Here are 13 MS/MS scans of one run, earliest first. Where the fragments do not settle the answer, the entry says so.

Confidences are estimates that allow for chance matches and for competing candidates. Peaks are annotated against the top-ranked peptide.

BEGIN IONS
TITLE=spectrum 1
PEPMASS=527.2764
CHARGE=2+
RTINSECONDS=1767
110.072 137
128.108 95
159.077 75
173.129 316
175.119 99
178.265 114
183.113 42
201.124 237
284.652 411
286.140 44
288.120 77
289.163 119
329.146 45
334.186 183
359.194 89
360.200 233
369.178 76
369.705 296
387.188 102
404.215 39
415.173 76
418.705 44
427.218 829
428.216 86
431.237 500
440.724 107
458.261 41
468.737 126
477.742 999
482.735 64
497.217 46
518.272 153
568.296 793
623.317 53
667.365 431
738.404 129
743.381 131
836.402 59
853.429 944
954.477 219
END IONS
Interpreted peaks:
y(1)+ +R: 175.119
y(3)+ +GG: 289.163
y(4)+ +A: 360.200
y(5)+ +A: 431.237
y(6)+ +H: 568.296
y(6)++: 284.652
y(7)+ +V: 667.365
y(7)++: 334.186
y(8)+ +A: 738.404
y(8)++: 369.705
y(9)+ +N(deam): 853.429
y(9)++: 427.218
y(10)+ +T: 954.477
y(10)++: 477.742
b(2)+ +VT: 201.124
b(4)+ +N(deam)A: 387.188
b(6)+ +VH: 623.317
y(9)-NH3+: 836.402
y(9)-NH3++: 418.705
y(10)-H2O++: 468.737
b(2)-H2O+: 183.113
b(4)-H2O+: 369.178
a(2)+: 173.129
a(4)+: 359.194
precursor-H2O++: 518.272
internal-N(deam)AV: 286.140
internal-TN(deam)A: 288.120
imm H: 110.072
Likeliest peptide: VTN(deam)AVHAAGGR
Conf.: 99%

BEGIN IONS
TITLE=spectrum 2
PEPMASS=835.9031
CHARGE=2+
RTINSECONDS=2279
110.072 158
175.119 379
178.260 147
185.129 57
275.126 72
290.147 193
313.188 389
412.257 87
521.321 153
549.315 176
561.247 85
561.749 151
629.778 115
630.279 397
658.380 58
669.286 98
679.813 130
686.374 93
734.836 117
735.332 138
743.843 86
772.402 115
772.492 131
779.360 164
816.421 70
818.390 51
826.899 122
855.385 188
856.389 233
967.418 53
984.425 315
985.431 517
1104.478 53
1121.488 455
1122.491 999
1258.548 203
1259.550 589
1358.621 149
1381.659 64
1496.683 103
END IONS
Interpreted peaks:
y(1)+ +R: 175.119
y(2)+ +D: 290.147
y(5)+ +SYE: 669.286
y(7)+ +SV: 855.385
y(8)+ +E: 984.425
y(9)+ +H: 1121.488
y(9)++: 561.247
y(10)+ +H: 1258.548
y(10)++: 629.778
b(2)+ +LA: 185.129
b(3)+ +Q: 313.188
b(4)+ +V: 412.257
b(5)+ +H: 549.315
b(6)+ +H: 686.374
a(5)+: 521.321
a(6)+: 658.380
internal-HH: 275.126
imm H: 110.072
y(9)++ M+1: 561.749
y(10)++ M+1: 630.279
y(7)+ M+1: 856.389
y(8)+ M+1: 985.431
y(9)+ M+1: 1122.491
y(10)+ M+1: 1259.550
Likeliest peptide: LAQVHHESVSYEDR picked at isotope +1
Conf.: 99%

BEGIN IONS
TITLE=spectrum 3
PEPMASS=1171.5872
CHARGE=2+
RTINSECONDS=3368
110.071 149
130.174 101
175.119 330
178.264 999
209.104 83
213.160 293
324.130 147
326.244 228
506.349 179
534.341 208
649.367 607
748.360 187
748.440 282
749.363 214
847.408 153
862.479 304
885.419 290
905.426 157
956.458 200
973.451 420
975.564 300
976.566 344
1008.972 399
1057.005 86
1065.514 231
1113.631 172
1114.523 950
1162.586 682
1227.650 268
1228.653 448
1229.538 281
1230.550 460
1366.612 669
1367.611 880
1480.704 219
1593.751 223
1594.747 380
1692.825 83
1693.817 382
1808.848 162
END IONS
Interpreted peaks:
y(1)+ +R: 175.119
y(7)+: 748.360
y(8)+ +H: 885.419
y(9)+ +A: 956.458
y(11)+ +GT: 1114.523
y(13)+ +HD: 1366.612
y(15)+ +NI: 1593.751
b(2)+ +VL: 213.160
b(3)+ +I: 326.244
b(5)+ +AH: 534.341
b(6)+ +D: 649.367
b(7)+ +V: 748.440
b(8)+ +N: 862.479
b(9)+ +I: 975.564
b(11)+ +HD: 1227.650
a(5)+: 506.349
internal-AH: 209.104
internal-AHD: 324.130
imm H: 110.071
y(7)+ M+1: 749.363
b(9)+ M+1: 976.566
b(11)+ M+1: 1228.653
y(13)+ M+1: 1367.611
y(15)+ M+1: 1594.747
Likeliest peptide: VLIAHDVNIHDGTAHSANATER picked at isotope +1
Conf.: 99%

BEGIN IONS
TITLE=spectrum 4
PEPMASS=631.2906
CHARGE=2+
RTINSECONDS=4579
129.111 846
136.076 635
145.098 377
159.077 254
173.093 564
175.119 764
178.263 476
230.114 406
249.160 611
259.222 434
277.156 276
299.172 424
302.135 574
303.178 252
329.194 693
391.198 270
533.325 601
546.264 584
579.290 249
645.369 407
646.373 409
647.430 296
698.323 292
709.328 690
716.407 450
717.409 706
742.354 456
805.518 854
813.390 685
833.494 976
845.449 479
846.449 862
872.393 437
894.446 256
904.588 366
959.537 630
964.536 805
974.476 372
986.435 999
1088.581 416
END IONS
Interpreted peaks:
y(1)+ +R: 175.119
y(5)+: 579.290
y(6)+ +Y: 742.354
y(7)+ +A: 813.390
b(2)+ +SA: 159.077
b(3)+ +A: 230.114
imm Y: 136.076
Likeliest peptide: SAAAM(ox)AYFDAAR picked at isotope +1
Conf.: 99%

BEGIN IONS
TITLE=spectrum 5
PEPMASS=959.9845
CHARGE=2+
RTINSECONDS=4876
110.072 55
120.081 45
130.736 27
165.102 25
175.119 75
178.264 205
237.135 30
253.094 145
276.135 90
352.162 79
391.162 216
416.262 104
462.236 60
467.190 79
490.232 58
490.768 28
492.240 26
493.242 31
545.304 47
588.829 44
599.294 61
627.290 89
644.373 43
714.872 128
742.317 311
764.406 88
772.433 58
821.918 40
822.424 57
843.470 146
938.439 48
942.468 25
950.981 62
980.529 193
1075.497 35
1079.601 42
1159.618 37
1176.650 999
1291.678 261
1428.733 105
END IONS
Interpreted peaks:
y(1)+ +R: 175.119
y(4)+ +GAL: 416.262
y(5)+ +E: 545.304
y(6)+ +V: 644.373
y(7)+ +Q: 772.433
y(8)+ +A: 843.470
y(9)+ +H: 980.529
y(9)++: 490.768
y(10)+ +V: 1079.601
y(11)+ +P: 1176.650
y(11)++: 588.829
y(12)+ +D: 1291.678
y(13)+ +H: 1428.733
y(13)++: 714.872
y(14)++ +V: 764.406
y(15)++ +D: 821.918
b(2)+ +FQ: 276.135
b(3)+ +D: 391.162
b(4)+ +V: 490.232
b(5)+ +H: 627.290
b(6)+ +D: 742.317
b(8)+ +PV: 938.439
b(9)+ +H: 1075.497
y(11)-NH3+: 1159.618
a(4)+: 462.236
a(5)+: 599.294
internal-VH: 237.135
internal-HD: 253.094
internal-DVH: 352.162
internal-DVHD: 467.190
imm H: 110.072
imm F: 120.081
y(15)++ M+1: 822.424
Likeliest peptide: FQDVHDPVHAQVEGALR picked at isotope +1
Conf.: 99%

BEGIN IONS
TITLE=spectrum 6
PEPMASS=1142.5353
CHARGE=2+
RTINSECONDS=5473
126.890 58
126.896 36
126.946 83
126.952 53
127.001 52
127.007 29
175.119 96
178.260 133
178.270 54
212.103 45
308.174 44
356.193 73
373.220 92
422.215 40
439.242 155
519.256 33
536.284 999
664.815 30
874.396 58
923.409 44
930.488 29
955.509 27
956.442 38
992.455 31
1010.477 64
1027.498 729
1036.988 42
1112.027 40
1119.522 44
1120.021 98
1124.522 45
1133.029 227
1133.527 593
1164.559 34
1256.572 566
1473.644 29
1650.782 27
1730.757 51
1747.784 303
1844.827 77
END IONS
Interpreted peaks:
y(1)+ +R: 175.119
y(3)+ +PT: 373.220
y(8)+: 956.442
y(9)+ +Y: 1119.522
y(10)+ +H: 1256.572
y(15)+: 1844.827
b(2)+ +NP: 212.103
b(4)+ +AR: 439.242
b(9)+: 1027.498
b(10)+ +H: 1164.559
b(15)+: 1747.784
b(15)++: 874.396
y(3)-NH3+: 356.193
y(4)-NH3+: 519.256
y(16)-NH3++: 992.455
b(4)-NH3+: 422.215
b(9)-NH3+: 1010.477
b(15)-NH3+: 1730.757
precursor-H2O++: 1133.029
precursor-NH3++: 1133.527
Likeliest peptide: NPARPQFTDHYFTGDYPTR picked at isotope +1
Conf.: 90%
Lower-ranked matches: NPARQPFTDHYFTGDYPTR picked at isotope +1 5%

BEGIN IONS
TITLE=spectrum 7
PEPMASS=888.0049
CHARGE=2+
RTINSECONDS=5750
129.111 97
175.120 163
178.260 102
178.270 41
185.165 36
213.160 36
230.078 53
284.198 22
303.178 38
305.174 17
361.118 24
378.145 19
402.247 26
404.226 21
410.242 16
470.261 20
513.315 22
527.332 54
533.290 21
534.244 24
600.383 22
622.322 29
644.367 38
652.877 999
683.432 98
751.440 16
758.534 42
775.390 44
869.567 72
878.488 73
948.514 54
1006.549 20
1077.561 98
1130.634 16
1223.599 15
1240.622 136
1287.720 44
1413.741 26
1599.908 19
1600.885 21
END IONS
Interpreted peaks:
y(1)+ +R: 175.120
y(5)+: 527.332
y(6)+ +R: 683.432
y(12)++: 652.877
b(2)+ +IV: 213.160
b(3)+ +A: 284.198
b(5)+ +AD: 470.261
b(8)+ +PLA: 751.440
y(9)-NH3+: 1006.549
y(12)-NH3+: 1287.720
y(12)-NH3++: 644.367
a(2)+: 185.165
internal-PLAQ: 410.242
internal-PLAQPD: 622.322
Likeliest peptide: IVAADPLAQPDRPALAR picked at isotope +1
Conf.: 90%

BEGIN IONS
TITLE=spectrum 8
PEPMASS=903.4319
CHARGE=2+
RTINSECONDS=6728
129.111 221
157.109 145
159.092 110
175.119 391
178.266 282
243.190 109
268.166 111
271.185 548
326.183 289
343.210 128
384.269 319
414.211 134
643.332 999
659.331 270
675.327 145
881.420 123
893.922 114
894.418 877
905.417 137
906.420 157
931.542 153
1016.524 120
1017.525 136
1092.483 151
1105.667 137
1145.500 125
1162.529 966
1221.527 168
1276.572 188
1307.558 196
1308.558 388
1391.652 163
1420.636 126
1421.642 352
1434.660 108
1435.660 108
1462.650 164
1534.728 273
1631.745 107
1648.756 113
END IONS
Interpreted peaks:
y(1)+ +R: 175.119
y(3)+ +PA: 343.210
y(5)+ +NW: 643.332
y(12)+: 1391.652
y(14)+ +QE: 1648.756
b(3)+ +RQE: 414.211
b(10)+: 1162.529
b(11)+ +N: 1276.572
b(12)+ +W: 1462.650
y(1)-H2O+: 157.109
y(3)-NH3+: 326.183
b(10)-NH3+: 1145.500
a(12)+: 1434.660
precursor-H2O++: 893.922
precursor-NH3++: 894.418
imm W: 159.092
a(12)+ M+1: 1435.660
Likeliest peptide: RQEAFGWTADNWPAR picked at isotope +1
Conf.: 90%

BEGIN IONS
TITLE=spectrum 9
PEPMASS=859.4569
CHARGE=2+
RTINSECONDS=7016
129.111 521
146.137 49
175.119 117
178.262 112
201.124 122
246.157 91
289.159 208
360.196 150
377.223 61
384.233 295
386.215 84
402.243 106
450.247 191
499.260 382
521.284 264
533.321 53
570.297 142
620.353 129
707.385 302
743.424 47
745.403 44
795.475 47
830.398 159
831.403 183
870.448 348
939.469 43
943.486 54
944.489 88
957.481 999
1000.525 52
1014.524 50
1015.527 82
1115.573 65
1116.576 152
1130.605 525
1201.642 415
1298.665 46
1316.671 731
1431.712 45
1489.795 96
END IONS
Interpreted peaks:
y(1)+ +R: 175.119
y(2)+ +N: 289.159
y(7)+: 830.398
y(8)+ +L: 943.486
y(9)+ +A: 1014.524
y(10)+ +T: 1115.573
y(7)+ M+1: 831.403
y(8)+ M+1: 944.489
y(9)+ M+1: 1015.527
y(10)+ M+1: 1116.576
Likeliest peptide: ATVESLTALPVSEENR picked at isotope +2
Conf.: 75%

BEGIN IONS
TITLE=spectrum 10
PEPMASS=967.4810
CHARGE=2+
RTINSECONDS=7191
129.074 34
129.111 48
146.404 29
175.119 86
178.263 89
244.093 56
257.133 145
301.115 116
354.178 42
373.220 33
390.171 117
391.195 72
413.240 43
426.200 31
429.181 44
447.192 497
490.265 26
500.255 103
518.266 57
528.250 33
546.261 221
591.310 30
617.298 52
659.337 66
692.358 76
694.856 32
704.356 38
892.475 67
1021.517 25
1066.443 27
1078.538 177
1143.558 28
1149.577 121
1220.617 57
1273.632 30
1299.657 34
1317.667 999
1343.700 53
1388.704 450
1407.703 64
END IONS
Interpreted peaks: no ion series assigned
Likeliest peptide: none found

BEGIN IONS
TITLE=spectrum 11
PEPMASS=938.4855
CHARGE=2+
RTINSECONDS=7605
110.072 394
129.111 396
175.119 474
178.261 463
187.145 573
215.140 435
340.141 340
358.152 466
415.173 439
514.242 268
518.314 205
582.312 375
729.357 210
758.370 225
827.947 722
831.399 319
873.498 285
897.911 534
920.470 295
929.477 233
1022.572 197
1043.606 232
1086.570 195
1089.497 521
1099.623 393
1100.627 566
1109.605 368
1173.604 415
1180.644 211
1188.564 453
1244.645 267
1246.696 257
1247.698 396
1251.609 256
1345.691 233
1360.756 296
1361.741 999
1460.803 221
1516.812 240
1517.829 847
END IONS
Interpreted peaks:
y(1)+ +R: 175.119
y(12)+: 1099.623
y(13)+ +F: 1246.696
y(15)+ +VN(deam): 1460.803
y(16)+ +G: 1517.829
y(17)++ +H: 827.947
b(3)+ +GYH: 358.152
b(4)+ +G: 415.173
b(5)+ +V: 514.242
b(3)-H2O+: 340.141
precursor-NH3++: 929.477
imm H: 110.072
y(12)+ M+1: 1100.627
y(13)+ M+1: 1247.698
Likeliest peptide: GYHGVN(deam)FGGISVGGIVANR picked at isotope +1
Conf.: 85%

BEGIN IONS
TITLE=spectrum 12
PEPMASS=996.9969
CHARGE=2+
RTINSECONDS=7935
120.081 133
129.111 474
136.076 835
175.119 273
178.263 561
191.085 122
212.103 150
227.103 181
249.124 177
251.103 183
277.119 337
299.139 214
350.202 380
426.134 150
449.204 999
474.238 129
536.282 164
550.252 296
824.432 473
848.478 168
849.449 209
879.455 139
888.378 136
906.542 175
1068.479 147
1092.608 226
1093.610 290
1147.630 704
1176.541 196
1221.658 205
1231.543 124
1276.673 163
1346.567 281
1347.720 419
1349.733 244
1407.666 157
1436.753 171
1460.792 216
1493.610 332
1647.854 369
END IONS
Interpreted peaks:
y(1)+ +R: 175.119
y(8)+: 906.542
y(10)+ +GE: 1092.608
y(17)-NH3++: 879.455
a(2)+: 191.085
imm Y: 136.076
y(10)+ M+1: 1093.610
Likeliest peptide: SMQPNSGAQGEYAGLLTIR
Conf.: 50%

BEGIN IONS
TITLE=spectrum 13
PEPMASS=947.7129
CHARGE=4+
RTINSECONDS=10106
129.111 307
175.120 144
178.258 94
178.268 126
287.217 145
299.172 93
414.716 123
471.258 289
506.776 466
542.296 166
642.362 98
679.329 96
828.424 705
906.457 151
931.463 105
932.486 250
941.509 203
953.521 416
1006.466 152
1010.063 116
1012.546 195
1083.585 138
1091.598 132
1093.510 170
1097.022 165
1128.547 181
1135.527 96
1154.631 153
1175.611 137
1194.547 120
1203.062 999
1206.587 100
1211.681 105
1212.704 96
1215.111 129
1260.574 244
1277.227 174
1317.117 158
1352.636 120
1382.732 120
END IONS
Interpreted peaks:
y(1)+ +R: 175.120
y(5)+: 679.329
y(7)+ +QV: 906.457
y(9)+ +ND: 1135.527
y(15)++: 931.463
y(18)++ +SED: 1097.022
y(20)++ +PD: 1203.062
y(21)++ +D: 1260.574
y(22)++ +L: 1317.117
y(23)++ +A: 1352.636
b(6)+: 642.362
b(8)+ +AD: 828.424
b(8)++: 414.716
b(9)+ +L: 941.509
b(9)++: 471.258
b(10)+ +A: 1012.546
b(10)++: 506.776
b(11)+ +A: 1083.585
b(11)++: 542.296
b(12)+ +A: 1154.631
b(14)+ +LD: 1382.732
y(20)-NH3++: 1194.547
Likeliest peptide: RVSAIDADLAAALDPDSEDRVTQLENDQVLMEMR picked at isotope +1
Conf.: 90%

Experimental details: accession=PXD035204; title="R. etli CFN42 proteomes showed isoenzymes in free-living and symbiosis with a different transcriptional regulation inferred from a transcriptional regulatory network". Source organism: Rhizobium etli CFN 42. Comparative proteomics of Rhizobium etli CFN42 grown free-living for 6 h in ammonium-succinate minimal medium versus bacteroids isolated from Phaseolus vulgaris nodules at 18 days post-inoculation. Protein profiles were used to identify condition-specific isoenzymes and to infer transcriptional regulatory networks for each state. The sample: strain: CFN42; material: free-living cells; setting: free-living culture; time: 6 h growth; medium: minimal medium with ammonium chloride and succinate. Proteolysis was carried out with trypsin. The instrument in this experiment was LTQ; ions were fragmented by HCD.